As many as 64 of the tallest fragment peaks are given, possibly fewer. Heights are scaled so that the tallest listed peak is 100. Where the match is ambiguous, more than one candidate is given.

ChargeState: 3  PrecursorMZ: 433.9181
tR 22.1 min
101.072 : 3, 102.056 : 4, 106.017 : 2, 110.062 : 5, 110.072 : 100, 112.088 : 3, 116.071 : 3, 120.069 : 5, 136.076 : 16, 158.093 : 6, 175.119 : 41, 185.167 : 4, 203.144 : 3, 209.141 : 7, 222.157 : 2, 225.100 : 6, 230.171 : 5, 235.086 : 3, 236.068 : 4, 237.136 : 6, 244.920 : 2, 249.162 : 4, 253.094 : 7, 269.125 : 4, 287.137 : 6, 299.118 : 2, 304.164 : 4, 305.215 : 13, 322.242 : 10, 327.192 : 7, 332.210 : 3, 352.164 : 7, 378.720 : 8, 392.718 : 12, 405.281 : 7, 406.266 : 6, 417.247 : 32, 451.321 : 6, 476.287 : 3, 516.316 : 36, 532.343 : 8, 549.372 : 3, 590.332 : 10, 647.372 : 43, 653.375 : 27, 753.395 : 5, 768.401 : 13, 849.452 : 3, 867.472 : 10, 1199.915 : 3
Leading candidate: [TMTpro]-QVDHVIER, firm
Elemental formula: C50[13C]7H95N15[15N]2O17
Theoretical neutral mass: 1298.7267 Da
Error: +4.4 ppm
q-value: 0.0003
Protein match: Netrin receptor UNC5A (Unc5a, Q8K1S4)
Species: Mus musculus
Observed mass: 1298.732 Da
Matched peaks: Q immonium 101.07 | E immonium 102.06 | H immonium 110.07 | R-NH3 immonium 112.09 | y1-NH3 158.09 | y1 175.12 | internal HV-CO 209.14 | internal DH-CO 225.10 | internal HV 237.14 | internal DH 253.09 | y2-NH3 287.14 | y2 304.16 | intact tag 305.22 | y5++ 327.19 | internal VDH 352.16 | b4++ 392.72 | a1 405.28 | y3 417.25 | y4 516.32 | b2 532.34 | b3 647.37 | y5 653.38 | y6 768.40 | y7-H2O 849.45 | y7 867.47

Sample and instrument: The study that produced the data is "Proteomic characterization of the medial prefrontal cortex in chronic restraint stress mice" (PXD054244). This sample is of Mus musculus origin. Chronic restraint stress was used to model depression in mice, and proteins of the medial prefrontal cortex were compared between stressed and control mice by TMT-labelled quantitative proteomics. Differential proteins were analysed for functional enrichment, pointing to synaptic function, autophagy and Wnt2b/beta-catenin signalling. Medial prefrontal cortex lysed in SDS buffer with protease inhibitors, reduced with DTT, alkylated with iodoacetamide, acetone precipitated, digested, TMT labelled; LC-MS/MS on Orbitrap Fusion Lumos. The sample: material: medial prefrontal cortex. The sample was digested using trypsin. Instrument of acquisition: Orbitrap Fusion Lumos.